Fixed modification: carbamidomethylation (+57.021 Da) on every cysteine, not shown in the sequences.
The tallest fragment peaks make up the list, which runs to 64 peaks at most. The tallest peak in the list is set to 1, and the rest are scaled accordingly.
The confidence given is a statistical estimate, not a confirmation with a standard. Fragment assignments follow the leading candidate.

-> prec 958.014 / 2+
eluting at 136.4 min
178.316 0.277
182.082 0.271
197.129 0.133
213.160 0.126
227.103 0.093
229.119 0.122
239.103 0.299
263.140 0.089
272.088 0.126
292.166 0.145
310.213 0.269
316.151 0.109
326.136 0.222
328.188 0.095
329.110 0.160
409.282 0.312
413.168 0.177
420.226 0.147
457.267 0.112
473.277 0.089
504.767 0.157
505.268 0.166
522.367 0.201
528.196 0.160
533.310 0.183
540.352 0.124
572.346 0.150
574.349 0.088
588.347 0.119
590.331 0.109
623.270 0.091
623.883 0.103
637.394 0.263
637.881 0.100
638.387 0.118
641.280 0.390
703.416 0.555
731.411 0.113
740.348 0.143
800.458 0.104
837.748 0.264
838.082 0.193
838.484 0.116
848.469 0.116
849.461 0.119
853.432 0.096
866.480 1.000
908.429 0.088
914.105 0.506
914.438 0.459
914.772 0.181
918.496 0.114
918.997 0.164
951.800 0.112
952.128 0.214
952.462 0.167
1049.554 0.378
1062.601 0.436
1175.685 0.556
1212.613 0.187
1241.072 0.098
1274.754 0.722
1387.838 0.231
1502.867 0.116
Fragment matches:
  182.082 y1
  197.129 internal-PV
  213.160 internal-VL
  229.119 internal-ID
  239.103 y2
  292.166 b2
  310.213 internal-PVL
  316.151 internal-IDS
  326.136 y3
  328.188 internal-VID
  409.282 internal-PVLV
  413.168 y4
  420.226 b3
  473.277 internal-LYPV
  522.367 internal-PVLVI
  528.196 y5
  533.310 b4
  588.347 b10++
  590.331 b5
  623.270 y6-H2O
  637.394 internal-PVLVID
  637.881 b11++
  638.387 b11++ 13C
  641.280 y6
  703.416 b6
  740.348 y7
  838.484 a7
  848.469 b7-H2O
  849.461 b7-NH3
  853.432 y8
  866.480 b7
  1049.554 y10
  1062.601 b9
  1175.685 b10
  1212.613 y11
  1274.754 b11
  1387.838 b12
  1502.867 b13
Possible peptides:
#1 YKQIGLYPVLVIDSSGY	99%
Modifications: none; Formula: C91H139N19O26; Matched intensity: 67%; Species: Homo sapiens; Observed mass: 1914.013 Da; Order not fixed by the main ion series: Y1-K2, P8-V9

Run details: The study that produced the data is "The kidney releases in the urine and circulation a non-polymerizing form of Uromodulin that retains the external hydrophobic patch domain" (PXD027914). The biological material was derived from Homo sapiens. Sample conditions: method: Orbitrap Fusion Lumos, chymotrypsin digest, EThcD. The peptides come from proteins digested with chymotrypsin. Method used for fragmentation: HCD.